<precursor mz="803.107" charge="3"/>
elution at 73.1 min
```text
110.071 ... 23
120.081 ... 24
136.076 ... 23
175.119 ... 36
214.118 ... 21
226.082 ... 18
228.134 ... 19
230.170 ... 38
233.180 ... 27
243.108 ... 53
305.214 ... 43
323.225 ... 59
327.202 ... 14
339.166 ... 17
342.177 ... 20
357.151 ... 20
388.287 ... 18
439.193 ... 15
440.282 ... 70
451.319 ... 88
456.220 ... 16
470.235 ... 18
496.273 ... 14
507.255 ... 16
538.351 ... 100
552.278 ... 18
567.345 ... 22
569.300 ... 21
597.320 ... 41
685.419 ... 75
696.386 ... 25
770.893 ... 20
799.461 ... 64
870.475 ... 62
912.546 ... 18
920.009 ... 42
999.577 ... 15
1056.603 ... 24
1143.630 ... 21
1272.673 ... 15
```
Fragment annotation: 451.319 y1, 538.351 y2, 685.419 y3, 799.461 y4, 912.546 y5, 999.577 y6, 1056.603 y7, 1143.630 y8, 1272.673 y9, 327.202 int NLV, 357.151 int NQN, 470.235 int NQNL, 120.081 immonium F, 136.076 immonium Y, 305.214 tag ion
Best candidate: (+304.21)-VNQNLVYESGSLNFSK(+304.21)
Assignment confidence: almost certain
Not ruled out: none
Intensity explained: 44%
Cleavages seen: 9 of 15
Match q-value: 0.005
Protein match: Apolipoprotein B-100 (APOB, P04114)
Residues: 2970-2985
Residues whose order the peaks leave open: V1-Y7

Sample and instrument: The sample under study is from Homo sapiens. Protein digestion was performed with trypsin. Peptides were fragmented with HCD and the spectra were recorded on Orbitrap Exploris 480.